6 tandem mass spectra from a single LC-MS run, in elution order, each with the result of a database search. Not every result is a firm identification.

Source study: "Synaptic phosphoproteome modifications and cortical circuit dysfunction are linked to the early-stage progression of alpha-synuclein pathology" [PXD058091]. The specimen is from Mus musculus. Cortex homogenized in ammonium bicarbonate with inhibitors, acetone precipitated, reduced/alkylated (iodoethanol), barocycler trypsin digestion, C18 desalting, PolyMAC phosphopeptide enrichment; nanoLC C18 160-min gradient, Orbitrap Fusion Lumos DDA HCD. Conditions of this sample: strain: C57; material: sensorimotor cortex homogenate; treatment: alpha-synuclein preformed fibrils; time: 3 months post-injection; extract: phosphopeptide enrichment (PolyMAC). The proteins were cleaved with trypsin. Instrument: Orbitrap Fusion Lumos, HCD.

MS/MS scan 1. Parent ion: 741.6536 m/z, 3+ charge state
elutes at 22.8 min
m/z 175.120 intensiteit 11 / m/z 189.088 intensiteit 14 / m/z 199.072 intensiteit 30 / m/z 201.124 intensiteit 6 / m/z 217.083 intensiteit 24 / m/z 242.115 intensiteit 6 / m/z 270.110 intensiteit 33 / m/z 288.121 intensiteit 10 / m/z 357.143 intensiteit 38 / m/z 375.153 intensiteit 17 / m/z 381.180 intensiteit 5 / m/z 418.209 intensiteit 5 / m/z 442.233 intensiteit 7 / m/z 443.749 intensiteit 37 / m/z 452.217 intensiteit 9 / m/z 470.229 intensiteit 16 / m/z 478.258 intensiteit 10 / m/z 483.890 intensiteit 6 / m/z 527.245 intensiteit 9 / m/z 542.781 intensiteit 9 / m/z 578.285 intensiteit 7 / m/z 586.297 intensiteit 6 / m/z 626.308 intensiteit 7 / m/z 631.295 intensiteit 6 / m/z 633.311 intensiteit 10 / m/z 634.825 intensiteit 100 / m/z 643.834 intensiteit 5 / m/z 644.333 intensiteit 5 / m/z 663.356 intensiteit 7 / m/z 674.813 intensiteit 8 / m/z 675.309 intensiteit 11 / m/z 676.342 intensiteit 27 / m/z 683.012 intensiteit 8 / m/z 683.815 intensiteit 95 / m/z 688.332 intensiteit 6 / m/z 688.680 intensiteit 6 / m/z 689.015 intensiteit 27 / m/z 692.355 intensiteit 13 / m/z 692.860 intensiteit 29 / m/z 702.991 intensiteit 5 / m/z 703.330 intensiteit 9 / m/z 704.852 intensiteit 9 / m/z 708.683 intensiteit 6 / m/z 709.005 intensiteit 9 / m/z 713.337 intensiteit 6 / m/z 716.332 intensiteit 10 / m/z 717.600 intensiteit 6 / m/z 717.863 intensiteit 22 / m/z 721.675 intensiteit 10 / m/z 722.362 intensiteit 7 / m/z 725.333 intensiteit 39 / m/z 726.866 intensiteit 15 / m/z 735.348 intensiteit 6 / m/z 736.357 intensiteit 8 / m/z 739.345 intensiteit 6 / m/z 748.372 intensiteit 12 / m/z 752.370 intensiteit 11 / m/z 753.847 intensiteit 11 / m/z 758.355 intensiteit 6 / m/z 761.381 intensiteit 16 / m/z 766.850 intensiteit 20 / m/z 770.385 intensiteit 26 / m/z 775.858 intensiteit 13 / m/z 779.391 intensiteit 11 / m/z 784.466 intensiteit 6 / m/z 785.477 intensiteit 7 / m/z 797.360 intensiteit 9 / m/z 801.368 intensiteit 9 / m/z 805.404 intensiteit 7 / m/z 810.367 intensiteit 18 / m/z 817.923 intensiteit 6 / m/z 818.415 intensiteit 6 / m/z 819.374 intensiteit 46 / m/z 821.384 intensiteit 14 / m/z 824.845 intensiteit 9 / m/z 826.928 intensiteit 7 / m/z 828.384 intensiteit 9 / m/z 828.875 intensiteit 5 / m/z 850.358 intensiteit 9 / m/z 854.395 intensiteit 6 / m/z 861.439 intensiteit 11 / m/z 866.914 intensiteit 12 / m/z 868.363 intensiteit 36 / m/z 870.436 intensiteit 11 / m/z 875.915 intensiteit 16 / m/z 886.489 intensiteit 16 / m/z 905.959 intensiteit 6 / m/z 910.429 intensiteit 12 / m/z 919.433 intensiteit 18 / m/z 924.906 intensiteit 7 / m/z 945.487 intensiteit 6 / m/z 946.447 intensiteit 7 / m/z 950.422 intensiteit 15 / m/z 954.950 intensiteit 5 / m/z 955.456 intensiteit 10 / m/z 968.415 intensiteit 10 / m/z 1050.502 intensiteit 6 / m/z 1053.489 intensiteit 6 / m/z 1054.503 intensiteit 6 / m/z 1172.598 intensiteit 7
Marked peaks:
- y1, 175.120
- y8, 886.489
- y8²⁺, 443.749
- y9, 1053.489
- y9²⁺, 527.245
- y12²⁺, 683.815
- y14²⁺, 824.845
- y15²⁺, 868.363
- y16²⁺, 924.906
- y17²⁺, 968.415
- b2, 217.083
- b3, 288.121
- b4, 375.153
- y9-H3PO4²⁺, 478.258
- y10-H3PO4²⁺, 542.781
- y11-H3PO4²⁺, 586.297
- y12-H3PO4²⁺, 634.825
- y12-H2O²⁺, 674.813
- y13-H3PO4²⁺, 725.333
- y14-H3PO4²⁺, 775.858
- y15-H3PO4²⁺, 819.374
- y16-H3PO4²⁺, 875.915
- y17-H3PO4²⁺, 919.433
- y18-H3PO4²⁺, 954.950
- b2-H2O, 199.072
- b3-H2O, 270.110
- b4-H2O, 357.143
- b5-H2O, 470.229
- a2, 189.088
- SL internal, 201.124
- y18-H3PO4²⁺+i, 955.456
Peptide: DTASLSTT[Phospho]PSES[Phospho]PRAQATSR, probability 0.98
Probable co-eluting peptide: KAEGATLSNATGAVESTSQAGDR [z=3] - y4 418.209, y8 821.384, y9 950.422, b13 1172.598

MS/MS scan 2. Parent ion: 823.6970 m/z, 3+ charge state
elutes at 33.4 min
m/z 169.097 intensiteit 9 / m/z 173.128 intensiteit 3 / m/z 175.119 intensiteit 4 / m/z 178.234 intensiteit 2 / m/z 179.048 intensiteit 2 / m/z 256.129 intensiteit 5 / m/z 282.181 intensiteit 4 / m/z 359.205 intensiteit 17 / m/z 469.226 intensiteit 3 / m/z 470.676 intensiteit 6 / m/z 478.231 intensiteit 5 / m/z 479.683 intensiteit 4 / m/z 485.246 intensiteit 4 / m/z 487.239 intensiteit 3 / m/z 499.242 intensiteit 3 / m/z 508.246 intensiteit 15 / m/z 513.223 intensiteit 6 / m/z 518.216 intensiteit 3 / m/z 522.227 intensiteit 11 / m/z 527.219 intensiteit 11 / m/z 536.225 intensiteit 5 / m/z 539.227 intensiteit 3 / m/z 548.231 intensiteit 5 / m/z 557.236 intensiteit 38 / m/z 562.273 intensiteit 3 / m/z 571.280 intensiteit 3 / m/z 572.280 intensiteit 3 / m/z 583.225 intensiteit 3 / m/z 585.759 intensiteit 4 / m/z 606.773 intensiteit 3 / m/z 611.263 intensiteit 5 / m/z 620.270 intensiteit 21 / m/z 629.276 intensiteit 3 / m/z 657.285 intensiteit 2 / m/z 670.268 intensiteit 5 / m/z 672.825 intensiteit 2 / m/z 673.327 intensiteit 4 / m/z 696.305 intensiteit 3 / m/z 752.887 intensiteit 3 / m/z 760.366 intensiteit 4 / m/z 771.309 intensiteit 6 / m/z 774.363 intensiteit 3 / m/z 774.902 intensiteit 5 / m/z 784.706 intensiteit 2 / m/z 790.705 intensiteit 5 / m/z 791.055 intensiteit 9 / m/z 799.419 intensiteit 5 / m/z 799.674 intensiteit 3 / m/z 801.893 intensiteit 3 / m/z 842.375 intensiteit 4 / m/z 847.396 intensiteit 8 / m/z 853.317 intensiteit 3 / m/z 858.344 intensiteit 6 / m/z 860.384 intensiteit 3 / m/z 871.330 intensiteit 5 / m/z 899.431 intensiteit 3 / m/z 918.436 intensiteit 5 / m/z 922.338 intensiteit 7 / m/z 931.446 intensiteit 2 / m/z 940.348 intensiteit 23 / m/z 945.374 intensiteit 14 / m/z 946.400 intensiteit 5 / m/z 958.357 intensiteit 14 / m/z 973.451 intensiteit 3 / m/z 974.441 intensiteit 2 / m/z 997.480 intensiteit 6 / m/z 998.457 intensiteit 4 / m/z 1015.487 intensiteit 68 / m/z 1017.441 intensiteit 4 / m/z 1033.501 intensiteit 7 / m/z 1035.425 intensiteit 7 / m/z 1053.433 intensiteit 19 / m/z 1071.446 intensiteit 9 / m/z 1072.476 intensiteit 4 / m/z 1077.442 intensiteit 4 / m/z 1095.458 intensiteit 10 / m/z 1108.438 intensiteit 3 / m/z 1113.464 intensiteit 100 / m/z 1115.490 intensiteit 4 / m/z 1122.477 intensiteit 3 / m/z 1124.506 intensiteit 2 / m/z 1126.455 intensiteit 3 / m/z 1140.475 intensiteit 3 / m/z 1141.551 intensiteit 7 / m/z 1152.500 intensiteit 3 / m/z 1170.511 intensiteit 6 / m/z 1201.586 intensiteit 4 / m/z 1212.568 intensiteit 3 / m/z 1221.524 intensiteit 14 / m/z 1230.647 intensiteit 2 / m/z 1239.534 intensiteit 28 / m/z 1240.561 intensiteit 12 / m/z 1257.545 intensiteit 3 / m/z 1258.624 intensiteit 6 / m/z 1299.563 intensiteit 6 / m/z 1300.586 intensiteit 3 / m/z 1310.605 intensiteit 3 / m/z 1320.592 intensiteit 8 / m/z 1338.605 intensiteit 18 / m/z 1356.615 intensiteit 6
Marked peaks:
- y1, 175.119
- y3, 359.205
- y5, 583.225
- y7, 771.309
- y8, 858.344
- y9, 945.374
- y11, 1113.464
- y11²⁺, 557.236
- y12²⁺, 606.773
- y13, 1299.563
- b7, 871.330
- b8, 958.357
- b8²⁺, 479.683
- b9, 1071.446
- b9²⁺, 536.225
- b10, 1170.511
- b10²⁺, 585.759
- b11, 1257.545
- b11²⁺, 629.276
- b12, 1356.615
- y5-H3PO4, 485.246
- y6-H3PO4, 572.280
- y7-H3PO4, 673.327
- y8-H3PO4, 760.366
- y9-H3PO4, 847.396
- y10-H3PO4, 918.436
- y11-H3PO4, 1015.487
- y11-H2O, 1095.458
- y11-H3PO4²⁺, 508.246
- y11-H2O²⁺, 548.231
- y13-H3PO4, 1201.586
- b7-H2O, 853.317
- b8-H3PO4, 860.384
- b8-H2O, 940.348
- b8-H2O²⁺, 470.676
- b9-H2O, 1053.433
- b9-H3PO4²⁺, 487.239
- b9-H2O²⁺, 527.219
- b10-H2O, 1152.500
- b11-H2O, 1239.534
- b11-H2O²⁺, 620.270
- b12-H2O, 1338.605
- PA internal, 169.097
- PAS internal, 256.129
Peptide: ETRTS[Phospho]SESIVSVPASSTSGS[Phospho]PSR, probability 0.45; or ET[Phospho]RTSSESIVSVPASSTSGS[Phospho]PSR, probability 0.20; or ETRT[Phospho]SSESIVSVPASSTSGS[Phospho]PSR, probability 0.20; or ETRTSS[Phospho]ESIVSVPASSTSGS[Phospho]PSR, probability 0.15
The fragments leave the site open.

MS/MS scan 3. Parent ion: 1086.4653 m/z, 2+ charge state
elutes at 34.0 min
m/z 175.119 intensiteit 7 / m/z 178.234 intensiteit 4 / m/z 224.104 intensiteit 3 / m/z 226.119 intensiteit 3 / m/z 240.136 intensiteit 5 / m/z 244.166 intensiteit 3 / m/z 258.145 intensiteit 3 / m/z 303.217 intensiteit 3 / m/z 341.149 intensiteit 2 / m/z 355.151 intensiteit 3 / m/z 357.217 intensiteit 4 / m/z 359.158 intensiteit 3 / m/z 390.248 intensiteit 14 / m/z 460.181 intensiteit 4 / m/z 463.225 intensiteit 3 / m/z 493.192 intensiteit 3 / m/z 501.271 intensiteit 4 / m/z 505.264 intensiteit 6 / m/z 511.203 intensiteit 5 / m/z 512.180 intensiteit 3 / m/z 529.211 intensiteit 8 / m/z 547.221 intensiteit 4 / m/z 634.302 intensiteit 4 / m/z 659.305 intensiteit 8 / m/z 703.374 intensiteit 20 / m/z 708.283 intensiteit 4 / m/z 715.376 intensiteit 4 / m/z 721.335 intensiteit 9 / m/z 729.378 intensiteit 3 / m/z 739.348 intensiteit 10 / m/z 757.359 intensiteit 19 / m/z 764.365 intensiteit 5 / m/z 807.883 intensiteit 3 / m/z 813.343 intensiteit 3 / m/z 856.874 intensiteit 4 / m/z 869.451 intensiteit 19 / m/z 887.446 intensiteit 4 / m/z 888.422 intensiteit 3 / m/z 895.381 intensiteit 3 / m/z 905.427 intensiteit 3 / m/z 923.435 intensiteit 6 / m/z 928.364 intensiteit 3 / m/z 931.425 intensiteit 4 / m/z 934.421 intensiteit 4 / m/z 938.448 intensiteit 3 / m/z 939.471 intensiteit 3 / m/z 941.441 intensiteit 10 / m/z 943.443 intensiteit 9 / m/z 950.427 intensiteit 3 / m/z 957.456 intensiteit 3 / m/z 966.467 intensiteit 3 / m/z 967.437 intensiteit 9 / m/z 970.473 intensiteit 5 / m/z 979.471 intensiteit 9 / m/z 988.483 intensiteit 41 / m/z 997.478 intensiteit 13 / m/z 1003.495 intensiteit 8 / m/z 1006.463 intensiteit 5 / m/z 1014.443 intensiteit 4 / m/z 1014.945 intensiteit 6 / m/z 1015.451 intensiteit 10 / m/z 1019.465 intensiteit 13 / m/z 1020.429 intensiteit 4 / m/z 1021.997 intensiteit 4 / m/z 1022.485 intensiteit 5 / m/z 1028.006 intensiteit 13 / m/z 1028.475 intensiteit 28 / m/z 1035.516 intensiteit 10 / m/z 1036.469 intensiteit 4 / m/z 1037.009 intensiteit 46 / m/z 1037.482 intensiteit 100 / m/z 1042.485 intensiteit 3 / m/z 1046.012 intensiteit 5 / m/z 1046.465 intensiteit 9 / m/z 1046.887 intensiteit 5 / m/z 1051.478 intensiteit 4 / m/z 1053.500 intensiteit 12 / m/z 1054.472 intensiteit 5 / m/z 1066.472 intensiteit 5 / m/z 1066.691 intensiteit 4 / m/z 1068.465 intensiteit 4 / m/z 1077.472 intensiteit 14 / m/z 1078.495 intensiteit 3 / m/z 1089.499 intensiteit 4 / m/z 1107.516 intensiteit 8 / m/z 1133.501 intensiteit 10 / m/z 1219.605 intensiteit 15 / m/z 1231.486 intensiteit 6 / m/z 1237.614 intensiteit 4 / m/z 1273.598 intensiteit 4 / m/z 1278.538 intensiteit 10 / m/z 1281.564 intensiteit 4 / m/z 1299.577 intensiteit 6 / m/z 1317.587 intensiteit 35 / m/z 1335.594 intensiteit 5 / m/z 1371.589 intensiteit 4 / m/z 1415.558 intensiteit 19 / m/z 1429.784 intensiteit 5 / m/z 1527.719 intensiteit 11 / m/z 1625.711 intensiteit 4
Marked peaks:
- y1, 175.119
- y2, 303.217
- y3, 390.248
- y4, 505.264
- y6, 703.374
- y8, 967.437
- y10, 1231.486
- y12, 1415.558
- y12²⁺, 708.283
- y14, 1625.711
- y14²⁺, 813.343
- y15²⁺, 856.874
- b5, 460.181
- b6, 547.221
- b8, 757.359
- b10, 941.441
- y8-H3PO4, 869.451
- y10-H3PO4, 1133.501
- y12-H3PO4, 1317.587
- y12-H3PO4²⁺, 659.305
- y14-H3PO4, 1527.719
- y14-H3PO4²⁺, 764.365
- y15-H3PO4²⁺, 807.883
- y18-H3PO4²⁺, 943.443
- b6-H2O, 529.211
- b8-H2O, 739.348
- b10-H2O, 923.435
- b12-H3PO4, 1107.516
- b14-H3PO4, 1371.589
- b19-H3PO4²⁺, 950.427
- prec-H3PO4²⁺, 1037.482
- prec-H2O²⁺, 1077.472
- PSSS internal, 359.158
Peptide: MGPSSSPIPSPS[Phospho]PS[Phospho]PTDSKR, probability 0.98

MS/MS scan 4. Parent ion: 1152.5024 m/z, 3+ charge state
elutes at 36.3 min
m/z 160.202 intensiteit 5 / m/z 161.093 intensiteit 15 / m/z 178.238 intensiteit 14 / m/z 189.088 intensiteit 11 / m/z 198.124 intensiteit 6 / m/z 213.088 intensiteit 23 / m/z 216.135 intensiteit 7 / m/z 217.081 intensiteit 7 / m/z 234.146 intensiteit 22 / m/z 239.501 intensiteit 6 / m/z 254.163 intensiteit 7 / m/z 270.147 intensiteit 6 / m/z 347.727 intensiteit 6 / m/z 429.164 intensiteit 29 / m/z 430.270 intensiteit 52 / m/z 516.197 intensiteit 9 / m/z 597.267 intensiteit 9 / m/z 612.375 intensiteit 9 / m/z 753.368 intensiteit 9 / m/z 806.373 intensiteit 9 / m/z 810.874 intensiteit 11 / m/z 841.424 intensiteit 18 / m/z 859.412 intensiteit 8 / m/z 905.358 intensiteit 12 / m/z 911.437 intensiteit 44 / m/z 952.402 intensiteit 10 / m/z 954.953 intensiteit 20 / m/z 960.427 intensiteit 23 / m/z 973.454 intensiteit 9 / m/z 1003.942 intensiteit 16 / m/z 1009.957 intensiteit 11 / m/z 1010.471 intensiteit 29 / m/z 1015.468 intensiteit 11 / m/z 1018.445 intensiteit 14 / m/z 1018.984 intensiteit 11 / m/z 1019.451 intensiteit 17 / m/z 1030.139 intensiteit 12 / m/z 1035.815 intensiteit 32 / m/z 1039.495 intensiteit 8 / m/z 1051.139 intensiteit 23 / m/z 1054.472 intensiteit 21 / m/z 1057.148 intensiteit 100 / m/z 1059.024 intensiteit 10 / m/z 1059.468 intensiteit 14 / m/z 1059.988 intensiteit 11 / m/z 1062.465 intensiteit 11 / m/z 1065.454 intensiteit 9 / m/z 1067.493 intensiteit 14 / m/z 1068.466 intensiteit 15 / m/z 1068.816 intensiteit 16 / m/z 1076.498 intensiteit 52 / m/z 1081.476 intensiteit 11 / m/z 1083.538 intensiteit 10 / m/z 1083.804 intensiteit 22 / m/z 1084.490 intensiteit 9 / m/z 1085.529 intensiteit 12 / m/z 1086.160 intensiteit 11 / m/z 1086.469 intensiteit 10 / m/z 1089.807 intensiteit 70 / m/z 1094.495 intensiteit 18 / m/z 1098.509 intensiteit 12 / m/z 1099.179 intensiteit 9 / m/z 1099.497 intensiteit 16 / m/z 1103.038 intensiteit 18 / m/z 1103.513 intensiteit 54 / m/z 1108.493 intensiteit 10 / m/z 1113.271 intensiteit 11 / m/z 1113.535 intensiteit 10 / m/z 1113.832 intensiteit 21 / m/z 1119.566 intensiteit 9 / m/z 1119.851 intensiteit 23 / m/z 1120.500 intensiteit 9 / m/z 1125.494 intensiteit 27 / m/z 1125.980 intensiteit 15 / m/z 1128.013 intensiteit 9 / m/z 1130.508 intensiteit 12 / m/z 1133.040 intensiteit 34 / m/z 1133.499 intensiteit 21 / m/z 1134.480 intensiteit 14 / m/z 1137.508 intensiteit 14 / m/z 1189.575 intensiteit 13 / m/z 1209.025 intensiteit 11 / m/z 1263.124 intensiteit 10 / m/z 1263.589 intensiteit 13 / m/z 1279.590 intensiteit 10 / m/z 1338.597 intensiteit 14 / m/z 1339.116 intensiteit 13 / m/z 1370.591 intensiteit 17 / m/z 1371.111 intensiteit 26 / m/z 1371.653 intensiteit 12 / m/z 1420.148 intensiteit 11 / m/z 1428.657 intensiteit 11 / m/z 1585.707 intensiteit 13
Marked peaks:
- y2, 234.146
- y4, 430.270
- y5, 597.267
- y13²⁺, 753.368
- y14²⁺, 810.874
- y17²⁺, 960.427
- y18²⁺, 1003.942
- y20²⁺, 1125.494
- y25²⁺, 1420.148
- y28²⁺, 1585.707
- y29³⁺, 1089.807
- b2, 189.088
- b20²⁺, 1068.466
- y2-H2O, 216.135
- y6-H3PO4, 612.375
- y7-H2O, 806.373
- y9-NH3, 1065.454
- y10-H3PO4, 1085.529
- y17-H3PO4²⁺, 911.437
- y18-H3PO4²⁺, 954.953
- y19-H3PO4²⁺, 1018.984
- y19-NH3²⁺, 1059.468
- y20-H3PO4²⁺, 1076.498
- y21-H3PO4²⁺, 1133.040
- y22-H3PO4²⁺, 1189.575
- y23-H3PO4²⁺, 1263.124
- y25-H3PO4²⁺, 1371.111
- y26-H3PO4²⁺, 1428.657
- a2, 161.093
- prec-H3PO4³⁺, 1119.851
- PDTD internal, 429.164
- PDTDS internal, 516.197
Peptide: TSPDTDSEM[Oxidation]LIDQSPSDDKGHTEENLS[Phospho]PVSK, probability 0.98

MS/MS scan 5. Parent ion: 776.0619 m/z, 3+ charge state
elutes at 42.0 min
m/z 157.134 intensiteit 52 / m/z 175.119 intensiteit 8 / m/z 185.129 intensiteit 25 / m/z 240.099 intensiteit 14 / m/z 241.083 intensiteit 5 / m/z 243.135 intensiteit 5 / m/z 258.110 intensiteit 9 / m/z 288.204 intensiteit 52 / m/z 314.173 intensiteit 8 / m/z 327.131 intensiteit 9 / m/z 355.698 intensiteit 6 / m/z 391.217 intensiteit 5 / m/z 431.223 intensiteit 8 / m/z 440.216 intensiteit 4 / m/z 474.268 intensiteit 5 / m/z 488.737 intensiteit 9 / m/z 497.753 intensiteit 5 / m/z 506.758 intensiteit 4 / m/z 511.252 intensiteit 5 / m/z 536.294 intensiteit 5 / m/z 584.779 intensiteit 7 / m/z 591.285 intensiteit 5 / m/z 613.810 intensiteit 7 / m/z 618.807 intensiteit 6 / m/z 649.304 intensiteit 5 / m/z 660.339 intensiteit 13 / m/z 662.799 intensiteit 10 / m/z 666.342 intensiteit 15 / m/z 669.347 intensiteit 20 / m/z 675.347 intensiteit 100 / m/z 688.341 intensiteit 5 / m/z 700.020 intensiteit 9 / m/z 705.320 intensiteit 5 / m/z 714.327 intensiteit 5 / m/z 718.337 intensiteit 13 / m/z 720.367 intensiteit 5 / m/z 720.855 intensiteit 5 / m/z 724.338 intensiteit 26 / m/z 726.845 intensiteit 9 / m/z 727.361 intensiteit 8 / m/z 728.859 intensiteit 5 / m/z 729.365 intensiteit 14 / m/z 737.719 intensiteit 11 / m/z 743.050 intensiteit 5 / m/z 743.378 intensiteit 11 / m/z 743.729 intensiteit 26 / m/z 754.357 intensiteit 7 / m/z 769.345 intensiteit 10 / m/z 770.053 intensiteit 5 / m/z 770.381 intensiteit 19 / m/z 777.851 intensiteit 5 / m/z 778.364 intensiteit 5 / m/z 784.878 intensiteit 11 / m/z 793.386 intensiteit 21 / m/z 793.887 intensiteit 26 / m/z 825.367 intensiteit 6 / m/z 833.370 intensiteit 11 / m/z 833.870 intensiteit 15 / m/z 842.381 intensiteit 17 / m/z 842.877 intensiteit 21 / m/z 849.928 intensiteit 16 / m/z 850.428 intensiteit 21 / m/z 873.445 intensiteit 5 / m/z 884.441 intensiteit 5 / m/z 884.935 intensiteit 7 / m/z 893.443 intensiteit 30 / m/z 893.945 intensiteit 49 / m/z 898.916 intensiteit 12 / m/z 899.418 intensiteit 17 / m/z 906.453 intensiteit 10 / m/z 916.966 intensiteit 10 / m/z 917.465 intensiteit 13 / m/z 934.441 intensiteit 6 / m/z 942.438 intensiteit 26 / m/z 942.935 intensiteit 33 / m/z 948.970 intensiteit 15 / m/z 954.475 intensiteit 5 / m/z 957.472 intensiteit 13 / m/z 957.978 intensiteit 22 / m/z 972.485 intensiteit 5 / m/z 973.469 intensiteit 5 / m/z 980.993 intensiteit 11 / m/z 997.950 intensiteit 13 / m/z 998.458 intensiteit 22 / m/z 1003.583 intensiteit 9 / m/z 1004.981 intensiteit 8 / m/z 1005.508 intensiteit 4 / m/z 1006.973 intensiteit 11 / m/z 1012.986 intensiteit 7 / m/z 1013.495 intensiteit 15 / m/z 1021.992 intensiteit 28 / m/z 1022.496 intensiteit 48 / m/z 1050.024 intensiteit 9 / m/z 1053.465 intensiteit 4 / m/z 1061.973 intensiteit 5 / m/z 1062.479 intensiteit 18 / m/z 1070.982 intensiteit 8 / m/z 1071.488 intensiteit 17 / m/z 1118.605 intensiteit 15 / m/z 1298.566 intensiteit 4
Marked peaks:
- y10, 1003.583
- b3, 431.223
- b9, 1053.465
- b16²⁺, 833.870
- b4-NH3, 511.252
- b6-H3PO4²⁺, 355.698
- b7-H3PO4²⁺, 391.217
- b10-H3PO4²⁺, 506.758
- b15-H3PO4²⁺, 720.855
- b16-H3PO4²⁺, 784.878
- b16-NH3²⁺, 825.367
- b18-H3PO4²⁺, 884.935
- prec-H2O³⁺, 770.053
- prec-NH3³⁺, 770.381
Peptide: HRHPS[Phospho]LASSGVNGGTQLSILSK, probability 0.85; or HRHPSLAS[Phospho]SGVNGGTQLSILSK, probability 0.05
The fragments leave the site open.

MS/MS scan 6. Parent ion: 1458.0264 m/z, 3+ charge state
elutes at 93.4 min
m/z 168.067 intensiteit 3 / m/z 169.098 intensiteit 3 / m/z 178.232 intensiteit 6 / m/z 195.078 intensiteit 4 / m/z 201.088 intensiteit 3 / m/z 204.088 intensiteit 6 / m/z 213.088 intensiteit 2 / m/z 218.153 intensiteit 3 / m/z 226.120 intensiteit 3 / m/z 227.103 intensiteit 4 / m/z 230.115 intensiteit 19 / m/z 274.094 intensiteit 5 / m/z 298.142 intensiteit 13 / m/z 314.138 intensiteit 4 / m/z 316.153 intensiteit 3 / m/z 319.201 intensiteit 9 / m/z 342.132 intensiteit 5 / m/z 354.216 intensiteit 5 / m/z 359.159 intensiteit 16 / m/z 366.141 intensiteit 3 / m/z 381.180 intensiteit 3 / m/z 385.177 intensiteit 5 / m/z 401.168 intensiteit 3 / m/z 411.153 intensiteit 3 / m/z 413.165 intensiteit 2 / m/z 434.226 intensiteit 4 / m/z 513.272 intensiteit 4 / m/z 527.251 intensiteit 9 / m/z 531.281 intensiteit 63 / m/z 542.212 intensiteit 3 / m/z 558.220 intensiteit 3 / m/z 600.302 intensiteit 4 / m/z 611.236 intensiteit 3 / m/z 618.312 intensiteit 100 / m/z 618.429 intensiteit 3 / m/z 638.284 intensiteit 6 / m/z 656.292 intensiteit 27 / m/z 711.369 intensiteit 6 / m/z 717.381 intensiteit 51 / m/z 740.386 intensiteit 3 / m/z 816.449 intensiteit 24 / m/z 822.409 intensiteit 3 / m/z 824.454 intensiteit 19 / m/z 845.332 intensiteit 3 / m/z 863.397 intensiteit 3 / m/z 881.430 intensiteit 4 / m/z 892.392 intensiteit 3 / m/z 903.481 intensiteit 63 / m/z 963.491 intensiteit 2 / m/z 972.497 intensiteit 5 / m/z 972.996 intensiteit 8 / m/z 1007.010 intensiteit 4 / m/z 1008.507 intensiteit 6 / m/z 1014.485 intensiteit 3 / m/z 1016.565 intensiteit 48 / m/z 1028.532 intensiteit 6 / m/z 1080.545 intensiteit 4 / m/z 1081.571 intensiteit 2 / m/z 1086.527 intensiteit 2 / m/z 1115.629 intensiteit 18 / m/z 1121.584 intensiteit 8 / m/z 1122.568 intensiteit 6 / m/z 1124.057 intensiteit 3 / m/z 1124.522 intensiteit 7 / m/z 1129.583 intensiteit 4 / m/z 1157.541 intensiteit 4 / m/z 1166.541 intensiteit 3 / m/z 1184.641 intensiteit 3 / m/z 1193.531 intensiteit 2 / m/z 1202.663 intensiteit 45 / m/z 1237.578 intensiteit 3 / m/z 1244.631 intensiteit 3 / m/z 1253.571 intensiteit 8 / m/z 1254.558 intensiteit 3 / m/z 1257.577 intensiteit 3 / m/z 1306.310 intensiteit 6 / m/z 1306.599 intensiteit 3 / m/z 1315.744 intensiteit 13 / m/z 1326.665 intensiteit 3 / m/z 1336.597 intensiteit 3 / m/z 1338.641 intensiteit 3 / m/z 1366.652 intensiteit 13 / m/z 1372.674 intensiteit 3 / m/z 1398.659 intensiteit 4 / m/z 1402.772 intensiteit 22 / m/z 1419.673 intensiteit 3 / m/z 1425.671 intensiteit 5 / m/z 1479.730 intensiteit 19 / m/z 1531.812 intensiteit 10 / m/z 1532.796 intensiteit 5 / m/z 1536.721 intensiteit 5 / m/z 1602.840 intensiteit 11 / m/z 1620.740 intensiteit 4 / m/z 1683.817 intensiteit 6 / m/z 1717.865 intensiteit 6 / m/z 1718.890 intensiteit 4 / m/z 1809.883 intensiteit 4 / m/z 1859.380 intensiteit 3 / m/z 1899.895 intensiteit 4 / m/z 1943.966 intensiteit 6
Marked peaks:
- y2, 218.153
- y3, 319.201
- y4, 434.226
- y5, 531.281
- y6, 618.312
- y7, 717.381
- y8, 816.449
- y9, 903.481
- y10, 1016.565
- y11, 1115.629
- y12, 1202.663
- y13, 1315.744
- y14, 1402.772
- y15, 1531.812
- y16, 1602.840
- y17, 1717.865
- y19, 1943.966
- y19²⁺, 972.497
- y37³⁺, 1338.641
- b2, 230.115
- b3, 359.159
- b5, 527.251
- b6, 656.292
- b10, 1124.522
- b11, 1253.571
- b12, 1366.652
- b13, 1479.730
- b15, 1683.817
- b17, 1899.895
- b18²⁺, 1014.485
- y5-H2O, 513.272
- y6-H2O, 600.302
- y12-H2O, 1184.641
- y19-H2O²⁺, 963.491
- y20-H3PO4²⁺, 1007.010
- y21-H3PO4²⁺, 1080.545
- y22-H3PO4²⁺, 1124.057
- y34-H3PO4²⁺, 1809.883
- b2-NH3, 213.088
- b3-NH3, 342.132
- b6-H2O, 638.284
- b8-H2O, 863.397
- b22-H2O²⁺, 1254.558
- b24-H3PO4²⁺, 1336.597
- b28-H3PO4²⁺, 1536.721
- PA internal, 169.098
- AE internal, 201.088
- PQ internal, 226.120
- EP internal, 227.103
- EPA internal, 298.142
- PDT internal, 314.138
- PQK internal, 354.216
- SPDT internal, 401.168
- PEDA internal, 413.165
- PEDAE internal, 542.212
- PQKDEL internal, 711.369
- y19²⁺+i, 972.996
Peptide: TQEPAEPQKDELLGFTDQSFS[Phospho]PEDAESLSVLSVVSPDTAK, probability 0.95